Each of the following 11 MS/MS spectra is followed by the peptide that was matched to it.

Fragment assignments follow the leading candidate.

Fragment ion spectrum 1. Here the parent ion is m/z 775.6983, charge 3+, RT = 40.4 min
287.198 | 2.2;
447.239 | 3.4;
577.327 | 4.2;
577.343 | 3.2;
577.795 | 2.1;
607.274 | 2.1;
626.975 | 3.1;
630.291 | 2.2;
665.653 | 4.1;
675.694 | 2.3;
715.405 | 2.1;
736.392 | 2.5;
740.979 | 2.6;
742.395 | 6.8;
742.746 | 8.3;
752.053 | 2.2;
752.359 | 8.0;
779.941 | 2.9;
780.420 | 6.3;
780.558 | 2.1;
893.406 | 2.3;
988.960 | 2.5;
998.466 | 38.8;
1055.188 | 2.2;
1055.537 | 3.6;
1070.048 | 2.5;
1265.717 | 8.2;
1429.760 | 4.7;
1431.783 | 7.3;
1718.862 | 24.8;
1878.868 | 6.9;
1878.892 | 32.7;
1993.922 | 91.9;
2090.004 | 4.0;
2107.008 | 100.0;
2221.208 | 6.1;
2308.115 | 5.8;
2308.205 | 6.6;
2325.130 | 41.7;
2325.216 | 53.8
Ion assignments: 1718.862: y13; 1878.892: y14 +C[+57.0215]; 1993.922: y15 +D; 2107.008: y16 +L; 988.960: y15-17(2+); 2325.130: prec
First choice: AFLDC[+57.0215]C[+57.0215]EYITQLRQQHSR, 0.90
Matched intensity: 57%

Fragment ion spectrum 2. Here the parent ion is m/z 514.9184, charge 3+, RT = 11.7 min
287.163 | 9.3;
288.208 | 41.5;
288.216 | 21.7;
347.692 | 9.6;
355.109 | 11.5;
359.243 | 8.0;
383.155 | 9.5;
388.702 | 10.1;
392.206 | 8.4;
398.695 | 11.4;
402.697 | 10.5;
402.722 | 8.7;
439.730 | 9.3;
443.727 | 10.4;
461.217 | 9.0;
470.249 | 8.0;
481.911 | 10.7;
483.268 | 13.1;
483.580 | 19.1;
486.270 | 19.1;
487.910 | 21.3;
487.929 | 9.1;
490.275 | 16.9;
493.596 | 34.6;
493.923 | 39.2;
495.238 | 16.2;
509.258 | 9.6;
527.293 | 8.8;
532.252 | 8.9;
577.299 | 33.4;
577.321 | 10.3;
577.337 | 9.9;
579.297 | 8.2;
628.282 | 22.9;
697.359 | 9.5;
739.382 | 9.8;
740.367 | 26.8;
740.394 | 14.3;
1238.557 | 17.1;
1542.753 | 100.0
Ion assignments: 288.208: y2 +LR; 577.299: y5 +SSD; 740.367: y6 +Y; 628.282: b11(2+); 483.268: b4-64; 739.382: b7-64
First choice: RM[+15.9949]DKAGQYSSDLR, 0.90
Matched intensity: 22%

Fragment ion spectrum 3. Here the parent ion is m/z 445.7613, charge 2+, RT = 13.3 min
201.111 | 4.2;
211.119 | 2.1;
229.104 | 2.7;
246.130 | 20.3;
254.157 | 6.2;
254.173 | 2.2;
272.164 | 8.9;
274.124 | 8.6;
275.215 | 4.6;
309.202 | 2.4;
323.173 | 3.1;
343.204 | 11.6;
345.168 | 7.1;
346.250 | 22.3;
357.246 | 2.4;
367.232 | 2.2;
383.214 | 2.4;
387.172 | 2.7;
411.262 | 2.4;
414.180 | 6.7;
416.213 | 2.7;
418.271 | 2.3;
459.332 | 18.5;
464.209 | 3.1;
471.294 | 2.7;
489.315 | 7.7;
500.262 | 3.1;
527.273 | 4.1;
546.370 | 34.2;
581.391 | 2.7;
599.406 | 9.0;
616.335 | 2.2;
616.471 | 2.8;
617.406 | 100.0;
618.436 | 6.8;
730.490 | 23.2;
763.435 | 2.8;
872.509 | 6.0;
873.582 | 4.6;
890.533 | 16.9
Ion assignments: 275.215: y2 +KK; 346.250: y3 +A; 459.332: y4 +I; 546.370: y5 +S; 617.406: y6 +A; 309.202: y6(2+); 730.490: y7 +L; 274.124: b2 +C[+57.0215]L; 345.168: b3 +A; 599.406: y6-18; 414.180: b4-18; 527.273: b5-18; 246.130: a2; 272.164: internal-LAS; 343.204: internal-ASIA
First choice: C[+57.0215]LASIAKK, 0.99
Matched intensity: 74%

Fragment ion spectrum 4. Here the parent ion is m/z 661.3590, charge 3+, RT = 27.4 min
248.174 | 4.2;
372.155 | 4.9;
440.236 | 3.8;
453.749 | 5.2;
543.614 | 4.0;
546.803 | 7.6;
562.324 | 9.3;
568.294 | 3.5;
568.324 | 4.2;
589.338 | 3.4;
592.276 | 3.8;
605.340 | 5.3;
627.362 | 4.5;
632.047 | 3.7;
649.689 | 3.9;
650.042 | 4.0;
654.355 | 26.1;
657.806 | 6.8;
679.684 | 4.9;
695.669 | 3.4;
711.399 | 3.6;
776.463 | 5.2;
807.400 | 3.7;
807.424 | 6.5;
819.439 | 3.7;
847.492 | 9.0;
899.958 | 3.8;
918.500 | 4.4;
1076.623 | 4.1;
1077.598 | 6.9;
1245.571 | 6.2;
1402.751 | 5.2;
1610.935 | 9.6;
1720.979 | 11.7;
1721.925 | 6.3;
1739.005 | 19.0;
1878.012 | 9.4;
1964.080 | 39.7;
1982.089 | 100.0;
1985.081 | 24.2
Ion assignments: 562.324: y6; 776.463: y8 +TL; 847.492: y9 +A; 1076.623: y11 +TQ; 1610.935: y16; 1739.005: y17 +Q; 372.155: b3 +NEQ; 807.400: b7; 453.749: b8(2+) +V; 568.294: b10(2+) +TQ; 654.355: b12(2+) +AT; 918.500: b18(2+); 1720.979: y17-18; 1721.925: y17-17; 1402.751: b13-18; 1982.089: prec
First choice: NEQGKIHVTQATLGTGLSK, 0.90
Matched intensity: 57%

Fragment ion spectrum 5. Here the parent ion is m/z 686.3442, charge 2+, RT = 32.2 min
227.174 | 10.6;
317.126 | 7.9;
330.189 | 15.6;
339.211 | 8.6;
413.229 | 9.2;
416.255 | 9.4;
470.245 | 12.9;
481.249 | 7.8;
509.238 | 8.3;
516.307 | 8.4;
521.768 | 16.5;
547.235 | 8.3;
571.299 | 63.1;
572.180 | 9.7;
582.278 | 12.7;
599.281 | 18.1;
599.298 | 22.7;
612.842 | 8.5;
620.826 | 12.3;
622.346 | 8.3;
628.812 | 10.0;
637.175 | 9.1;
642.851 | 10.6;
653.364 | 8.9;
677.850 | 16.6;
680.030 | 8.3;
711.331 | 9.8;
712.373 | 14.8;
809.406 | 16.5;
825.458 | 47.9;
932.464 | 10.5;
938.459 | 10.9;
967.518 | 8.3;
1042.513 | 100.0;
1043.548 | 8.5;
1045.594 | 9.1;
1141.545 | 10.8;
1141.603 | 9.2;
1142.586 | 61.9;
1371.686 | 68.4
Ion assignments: 470.245: y4; 599.281: y5 +E; 712.373: y6 +I; 825.458: y7 +L; 413.229: y7(2+); 1042.513: y9 +GC[+57.0215]; 1141.545: y10 +V; 571.299: y10(2+); 620.826: y11(2+) +V; 330.189: b3 +MVV; 547.235: b5 +GC[+57.0215]; 1371.686: prec; 509.238: internal-IEHE
First choice: MVVGC[+57.0215]LIEHEGK, 0.99
Matched intensity: 53%

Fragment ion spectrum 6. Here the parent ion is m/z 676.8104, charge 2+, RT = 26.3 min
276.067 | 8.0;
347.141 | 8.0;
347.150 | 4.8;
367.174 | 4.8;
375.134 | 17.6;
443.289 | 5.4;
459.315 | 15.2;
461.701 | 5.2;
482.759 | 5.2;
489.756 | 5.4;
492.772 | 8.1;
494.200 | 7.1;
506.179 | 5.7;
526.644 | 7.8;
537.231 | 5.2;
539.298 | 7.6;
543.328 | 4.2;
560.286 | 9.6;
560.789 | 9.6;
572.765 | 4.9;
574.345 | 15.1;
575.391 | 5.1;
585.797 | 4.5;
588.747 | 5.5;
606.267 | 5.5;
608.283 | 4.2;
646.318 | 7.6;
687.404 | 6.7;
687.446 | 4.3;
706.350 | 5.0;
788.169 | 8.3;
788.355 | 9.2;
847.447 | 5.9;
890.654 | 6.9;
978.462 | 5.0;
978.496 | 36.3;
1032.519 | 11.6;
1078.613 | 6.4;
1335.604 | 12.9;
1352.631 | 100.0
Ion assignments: 459.315: y4; 574.345: y5 +D; 687.404: y6 +I; 847.447: y7 +C[+57.0215]; 978.496: y8 +M; 489.756: y8(2+); 276.067: b2 +C[+57.0215]D; 375.134: b3 +V; 506.179: b4 +M; 347.141: a3
First choice: C[+57.0215]DVMC[+57.0215]IDGVKR, 0.90
Matched intensity: 30%

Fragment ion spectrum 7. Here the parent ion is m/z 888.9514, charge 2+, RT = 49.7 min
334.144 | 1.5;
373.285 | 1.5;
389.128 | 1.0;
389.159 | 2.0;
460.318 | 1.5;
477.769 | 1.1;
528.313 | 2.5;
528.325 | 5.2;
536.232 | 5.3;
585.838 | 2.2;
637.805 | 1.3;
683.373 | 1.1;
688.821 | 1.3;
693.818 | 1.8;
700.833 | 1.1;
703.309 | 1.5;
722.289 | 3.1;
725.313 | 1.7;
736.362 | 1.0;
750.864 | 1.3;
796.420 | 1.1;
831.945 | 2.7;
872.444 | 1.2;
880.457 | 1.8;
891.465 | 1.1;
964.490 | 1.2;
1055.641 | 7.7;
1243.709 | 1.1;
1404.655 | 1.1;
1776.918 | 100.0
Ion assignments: 373.285: y3 +LLK; 460.318: y4 +S; 1055.641: y10; 528.313: y10(2+); 585.838: y11(2+) +D; 389.159: b3 +DC[+57.0215]L; 536.232: b4 +F; 722.289: b6 +AD; 1404.655: b13; 693.818: b13-18(2+); 750.864: b14-17(2+); 880.457: prec-17(2+); 1776.918: prec
First choice: DC[+57.0215]LFADPARDGVSLLK, 0.90
Matched intensity: 83%

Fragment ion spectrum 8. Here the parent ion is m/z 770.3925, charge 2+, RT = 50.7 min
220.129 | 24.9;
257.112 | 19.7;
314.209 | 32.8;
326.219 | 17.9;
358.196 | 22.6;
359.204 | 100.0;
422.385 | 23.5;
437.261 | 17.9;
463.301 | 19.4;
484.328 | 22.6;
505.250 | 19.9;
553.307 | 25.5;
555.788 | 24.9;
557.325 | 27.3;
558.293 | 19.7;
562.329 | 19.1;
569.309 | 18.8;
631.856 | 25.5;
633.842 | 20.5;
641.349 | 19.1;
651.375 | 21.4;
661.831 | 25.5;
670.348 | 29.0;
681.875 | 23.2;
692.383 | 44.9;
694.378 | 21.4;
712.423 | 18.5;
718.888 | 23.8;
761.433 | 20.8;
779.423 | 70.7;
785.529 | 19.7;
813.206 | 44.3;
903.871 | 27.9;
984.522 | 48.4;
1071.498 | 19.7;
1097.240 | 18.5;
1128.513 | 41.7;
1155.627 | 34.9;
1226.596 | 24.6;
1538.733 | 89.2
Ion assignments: 359.204: y3 +PSR; 692.383: y6 +FSV; 779.423: y7 +S; 1226.596: y12; 670.348: y13(2+) +L; 314.209: b3 +SIL; 661.831: y13-17(2+)
First choice: SILAGDGFSFSVPSR, 0.90
Matched intensity: 28%

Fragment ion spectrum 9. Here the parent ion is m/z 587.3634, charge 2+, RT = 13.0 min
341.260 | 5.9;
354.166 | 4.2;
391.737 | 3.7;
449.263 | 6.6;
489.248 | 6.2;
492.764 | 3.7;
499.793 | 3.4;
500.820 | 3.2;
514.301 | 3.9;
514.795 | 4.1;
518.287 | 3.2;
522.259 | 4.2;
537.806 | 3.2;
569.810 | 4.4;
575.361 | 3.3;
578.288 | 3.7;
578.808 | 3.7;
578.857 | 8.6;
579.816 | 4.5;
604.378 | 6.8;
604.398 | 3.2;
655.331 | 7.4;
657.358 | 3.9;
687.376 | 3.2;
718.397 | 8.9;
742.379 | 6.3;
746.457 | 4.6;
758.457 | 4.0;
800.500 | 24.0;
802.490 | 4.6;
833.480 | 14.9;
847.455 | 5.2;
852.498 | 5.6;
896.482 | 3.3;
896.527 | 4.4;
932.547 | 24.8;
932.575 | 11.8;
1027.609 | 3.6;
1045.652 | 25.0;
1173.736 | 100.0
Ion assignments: 746.457: y7; 833.480: y8 +S; 932.547: y9 +V; 1045.652: y10 +L; 341.260: b3 +KLV; 1027.609: b10; 514.301: b10(2+); 514.795: y10-17(2+); 896.527: b9-18; 449.263: b9-17(2+); 578.857: prec-17(2+); 1173.736: prec
First choice: KLVSATKEGLK, 0.90
Matched intensity: 57%

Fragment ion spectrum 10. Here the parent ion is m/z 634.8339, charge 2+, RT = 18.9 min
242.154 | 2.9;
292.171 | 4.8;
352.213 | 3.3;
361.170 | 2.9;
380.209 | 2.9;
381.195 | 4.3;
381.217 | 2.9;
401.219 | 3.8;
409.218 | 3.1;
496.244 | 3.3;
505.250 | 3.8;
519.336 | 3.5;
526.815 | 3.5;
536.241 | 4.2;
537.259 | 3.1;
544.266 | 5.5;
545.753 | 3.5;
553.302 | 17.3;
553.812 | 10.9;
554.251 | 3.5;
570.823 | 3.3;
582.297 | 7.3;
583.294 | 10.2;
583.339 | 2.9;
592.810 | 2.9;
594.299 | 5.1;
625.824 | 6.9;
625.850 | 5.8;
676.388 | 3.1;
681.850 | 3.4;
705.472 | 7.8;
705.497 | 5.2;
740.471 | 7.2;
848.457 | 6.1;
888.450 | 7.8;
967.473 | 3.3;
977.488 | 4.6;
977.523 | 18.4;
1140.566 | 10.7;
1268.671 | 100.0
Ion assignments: 519.336: y4; 848.457: y7 +DVD; 977.488: y8 +E; 553.302: y9(2+) +K; 292.171: b2 +YK; 536.241: b4 +ED; 625.824: prec-18(2+); 1268.671: prec
First choice: YKEDVDLMKK, 0.90
Matched intensity: 47%

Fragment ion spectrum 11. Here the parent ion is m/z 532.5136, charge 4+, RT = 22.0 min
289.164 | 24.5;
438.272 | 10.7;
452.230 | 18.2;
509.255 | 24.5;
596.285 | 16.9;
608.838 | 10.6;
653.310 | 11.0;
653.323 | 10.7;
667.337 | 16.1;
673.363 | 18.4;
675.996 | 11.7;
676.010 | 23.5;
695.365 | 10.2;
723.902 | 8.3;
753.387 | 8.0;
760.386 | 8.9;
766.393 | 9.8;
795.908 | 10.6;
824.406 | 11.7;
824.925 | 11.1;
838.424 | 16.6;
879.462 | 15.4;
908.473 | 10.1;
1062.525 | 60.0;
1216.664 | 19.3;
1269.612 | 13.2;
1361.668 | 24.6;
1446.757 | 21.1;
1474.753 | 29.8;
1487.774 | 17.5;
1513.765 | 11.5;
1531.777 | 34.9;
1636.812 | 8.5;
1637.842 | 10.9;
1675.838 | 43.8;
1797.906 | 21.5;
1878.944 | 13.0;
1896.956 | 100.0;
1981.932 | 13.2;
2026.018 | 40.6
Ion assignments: 289.164: y3 +GGR; 452.230: y4 +Y; 509.255: y5 +G; 596.285: y6 +S; 653.310: y7 +G; 766.393: y8 +L; 753.387: y15(2+); 1797.906: y17 +EY; 1896.956: y18 +V; 2026.018: y19 +E; 675.996: y19(3+); 1361.668: b12; 1474.753: b13 +L; 1531.777: b14 +G; 1675.838: b16 +SG; 838.424: b16(2+); 1487.774: y15-18; 1878.944: y18-18; 1513.765: b14-18; 1446.757: a13
First choice: TEVEYGRRPESGLGSGYGGR, 0.90
Matched intensity: 62%

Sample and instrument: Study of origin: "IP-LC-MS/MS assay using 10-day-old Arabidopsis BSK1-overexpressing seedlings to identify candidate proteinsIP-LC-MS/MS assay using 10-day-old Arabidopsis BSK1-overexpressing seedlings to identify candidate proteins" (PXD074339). Sample: Arabidopsis thaliana. The study seeks proteins that interact with the kinase BSK1 in Arabidopsis. Recorded for this sample: material: seedlings; time: 10 days; extract: anti-GFP immunoprecipitation. The enzyme used for digestion was trypsin. Spectra were acquired by CID fragmentation; the instrument was timsTOF Pro.